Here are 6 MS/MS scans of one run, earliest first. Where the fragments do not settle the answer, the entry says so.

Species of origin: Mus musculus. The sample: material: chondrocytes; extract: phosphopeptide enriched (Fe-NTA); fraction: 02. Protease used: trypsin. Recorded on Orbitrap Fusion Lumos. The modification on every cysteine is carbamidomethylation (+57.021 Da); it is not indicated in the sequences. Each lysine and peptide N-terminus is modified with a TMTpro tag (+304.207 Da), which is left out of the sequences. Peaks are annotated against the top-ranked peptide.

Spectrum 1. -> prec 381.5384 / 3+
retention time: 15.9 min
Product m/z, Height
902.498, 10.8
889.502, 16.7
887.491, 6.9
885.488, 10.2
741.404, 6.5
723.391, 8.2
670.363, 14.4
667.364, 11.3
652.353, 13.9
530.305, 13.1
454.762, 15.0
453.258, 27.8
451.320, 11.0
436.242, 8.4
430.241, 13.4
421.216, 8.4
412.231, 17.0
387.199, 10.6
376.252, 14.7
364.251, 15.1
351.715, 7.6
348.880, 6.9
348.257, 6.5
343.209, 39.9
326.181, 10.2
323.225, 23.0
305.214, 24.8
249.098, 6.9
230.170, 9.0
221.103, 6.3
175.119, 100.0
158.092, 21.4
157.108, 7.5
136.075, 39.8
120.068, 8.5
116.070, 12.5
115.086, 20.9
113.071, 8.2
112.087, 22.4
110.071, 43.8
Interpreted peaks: 175.119 = y1+; 343.209 = y3+; 376.252 = b1+; 157.108 = y1-H2O+; 158.092 = y1-NH3+; 326.181 = y3-NH3+; 412.231 = y4-H3PO4+; 351.715 = b4-H3PO4++; 348.257 = a1+; 348.880 = p-H3PO4+++; 112.087 = imm(R-NH3); 305.214 = intact tag
Peptide: ATRS[Phospho]PAR, tentative / AT[Phospho]RSPAR, tentative
Positional isomers that this scan does not fully resolve.
Taxon: Mus musculus
Precursor neutral mass: 1141.593 Da

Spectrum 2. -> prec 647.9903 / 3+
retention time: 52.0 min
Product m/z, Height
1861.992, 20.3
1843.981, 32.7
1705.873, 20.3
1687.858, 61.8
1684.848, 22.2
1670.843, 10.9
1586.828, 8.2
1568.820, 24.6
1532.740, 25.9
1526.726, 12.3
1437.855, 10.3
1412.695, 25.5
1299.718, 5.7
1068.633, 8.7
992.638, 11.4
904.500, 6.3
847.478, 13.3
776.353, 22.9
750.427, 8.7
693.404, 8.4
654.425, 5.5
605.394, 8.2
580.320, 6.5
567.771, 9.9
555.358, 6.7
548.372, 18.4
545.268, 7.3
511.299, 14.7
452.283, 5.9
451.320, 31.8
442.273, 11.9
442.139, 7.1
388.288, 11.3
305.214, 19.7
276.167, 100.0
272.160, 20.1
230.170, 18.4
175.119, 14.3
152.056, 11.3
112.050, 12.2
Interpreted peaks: 175.119 = y1+; 276.167 = y2+; 545.268 = y5+; 776.353 = y8+; 452.283 = b1+; 1068.633 = b4-H3PO4+; 1299.718 = b7-H3PO4+; 1568.820 = b10-H3PO4+; 305.214 = intact tag
Peptide: FKS[Phospho]DSGSPGDTR, fairly confident
Taxon: Mus musculus
Precursor neutral mass: 1940.949 Da

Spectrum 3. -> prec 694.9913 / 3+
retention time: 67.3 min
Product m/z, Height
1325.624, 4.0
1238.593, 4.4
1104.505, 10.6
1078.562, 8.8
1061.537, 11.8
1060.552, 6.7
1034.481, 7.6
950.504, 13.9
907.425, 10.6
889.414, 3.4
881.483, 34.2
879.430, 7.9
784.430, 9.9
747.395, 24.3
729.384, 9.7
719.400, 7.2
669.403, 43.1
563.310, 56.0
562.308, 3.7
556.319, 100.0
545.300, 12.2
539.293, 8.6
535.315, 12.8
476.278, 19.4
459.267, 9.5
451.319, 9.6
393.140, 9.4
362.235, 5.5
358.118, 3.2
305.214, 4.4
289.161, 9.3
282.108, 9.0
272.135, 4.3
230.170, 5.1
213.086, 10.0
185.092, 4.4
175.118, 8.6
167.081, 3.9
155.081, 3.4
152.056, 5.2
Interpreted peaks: 175.118 = y1+; 289.161 = y2+; 459.267 = y4+; 556.319 = y5+; 669.403 = y6+; 784.430 = y7+; 881.483 = y8+; 362.235 = b1+; 476.278 = b2+; 563.310 = b3+; 747.395 = b5+; 907.425 = b6+; 272.135 = y2-NH3+; 539.293 = y5-NH3+; 950.504 = y9-H3PO4+; 1078.562 = y10-H3PO4+; 1238.593 = y11-H3PO4+; 1325.624 = y12-H3PO4+; 545.300 = b3-H2O+; 729.384 = b5-H2O+; 889.414 = b6-H2O+; 1104.505 = b8-H3PO4+; 535.315 = a3+; 719.400 = a5+; 879.430 = a6+; 155.081 = int(PG); 167.081 = int(SP-H2O); 185.092 = int(SP); 213.086 = int(PD); 305.214 = intact tag
Peptide: GNSPSCQS[Phospho]PDLPGINR, confident
Precursor neutral mass: 2081.952 Da

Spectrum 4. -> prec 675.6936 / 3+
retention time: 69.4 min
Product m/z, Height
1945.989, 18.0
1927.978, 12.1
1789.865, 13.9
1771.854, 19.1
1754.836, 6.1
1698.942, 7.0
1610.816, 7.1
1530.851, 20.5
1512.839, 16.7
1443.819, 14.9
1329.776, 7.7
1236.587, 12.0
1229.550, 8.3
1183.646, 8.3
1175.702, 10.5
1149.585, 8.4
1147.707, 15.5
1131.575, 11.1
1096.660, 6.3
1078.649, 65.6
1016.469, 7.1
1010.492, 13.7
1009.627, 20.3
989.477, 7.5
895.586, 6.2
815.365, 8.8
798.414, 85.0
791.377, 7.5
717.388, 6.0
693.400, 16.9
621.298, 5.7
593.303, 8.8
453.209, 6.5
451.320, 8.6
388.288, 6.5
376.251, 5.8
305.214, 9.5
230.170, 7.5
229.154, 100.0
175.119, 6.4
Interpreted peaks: 229.154 = y2+; 376.251 = b1+; 895.586 = b3+; 1009.627 = b4+; 1078.649 = b5-H3PO4+; 1175.702 = b6-H3PO4+; 1329.776 = b8-H3PO4+; 1443.819 = b9-H3PO4+; 1530.851 = b10-H3PO4+; 1610.816 = b10-H2O+; 1698.942 = b12-H3PO4+; 453.209 = int(PPGNS); 305.214 = intact tag
Peptide: ASKNS[Phospho]PPGNSPAPL, leaning / ASKNSPPGNS[Phospho]PAPL, doubtful
Positional isomers that this scan does not fully resolve.
Taxon: Mus musculus
Precursor neutral mass: 2024.059 Da

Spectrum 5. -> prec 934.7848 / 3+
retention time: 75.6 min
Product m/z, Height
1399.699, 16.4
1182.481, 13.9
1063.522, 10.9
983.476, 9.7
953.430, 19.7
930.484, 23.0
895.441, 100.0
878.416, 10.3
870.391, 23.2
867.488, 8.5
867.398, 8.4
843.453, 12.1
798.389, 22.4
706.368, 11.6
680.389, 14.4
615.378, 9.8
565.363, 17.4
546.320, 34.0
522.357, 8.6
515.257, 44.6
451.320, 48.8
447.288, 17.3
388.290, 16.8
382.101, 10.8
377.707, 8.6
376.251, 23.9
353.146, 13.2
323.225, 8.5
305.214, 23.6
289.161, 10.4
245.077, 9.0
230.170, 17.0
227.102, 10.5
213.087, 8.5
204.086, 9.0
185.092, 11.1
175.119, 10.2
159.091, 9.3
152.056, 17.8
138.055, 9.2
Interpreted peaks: 451.320 = y1+; 565.363 = y2+; 680.389 = y3+; 843.453 = y4+; 930.484 = y5+; 1399.699 = y10+; 376.251 = b1+; 870.391 = b5+; 983.476 = b6+; 546.320 = b3-H3PO4+; 305.214 = intact tag
Peptide: AST[Phospho]PEIM[Oxidation]ATTPDGTVSYDNK, leaning / AS[Phospho]TPEIM[Oxidation]ATTPDGTVSYDNK, doubtful
Positional isomers that this scan does not fully resolve.
Taxon: Mus musculus
Precursor neutral mass: 2801.333 Da

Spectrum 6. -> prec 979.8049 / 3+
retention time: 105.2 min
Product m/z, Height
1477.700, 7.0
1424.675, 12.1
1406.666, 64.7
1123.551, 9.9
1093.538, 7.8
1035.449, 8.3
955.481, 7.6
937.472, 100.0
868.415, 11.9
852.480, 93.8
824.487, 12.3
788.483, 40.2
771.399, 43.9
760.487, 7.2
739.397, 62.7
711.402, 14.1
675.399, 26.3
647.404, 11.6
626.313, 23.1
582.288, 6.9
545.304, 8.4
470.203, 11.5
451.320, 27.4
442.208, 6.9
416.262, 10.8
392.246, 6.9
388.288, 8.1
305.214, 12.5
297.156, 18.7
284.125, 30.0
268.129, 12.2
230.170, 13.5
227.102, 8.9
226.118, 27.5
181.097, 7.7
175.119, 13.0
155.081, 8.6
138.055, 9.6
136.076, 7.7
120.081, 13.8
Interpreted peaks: 175.119 = y1+; 416.262 = y4+; 545.304 = y5+; 771.399 = y7+; 1035.449 = y9+; 392.246 = b1+; 626.313 = b3+; 739.397 = b4+; 852.480 = b5+; 937.472 = y9-H3PO4+; 1123.551 = y10-H3PO4+; 1406.666 = y13-H3PO4+; 1477.700 = y14-H3PO4+; 675.399 = b4-CH4SO+; 788.483 = b5-CH4SO+; 711.402 = a4+; 824.487 = a5+; 155.081 = int(PG); 226.118 = int(PQ); 227.102 = int(PE); 284.125 = int(PGE); 297.156 = int(PQA); 470.203 = int(PGEW); 582.288 = int(PTSPQA); 305.214 = intact tag
Peptide: SM[Oxidation]SLIPTSPQAPGEWPS[Phospho]PEELGAR, confident
Taxon: Mus musculus
Precursor neutral mass: 2936.393 Da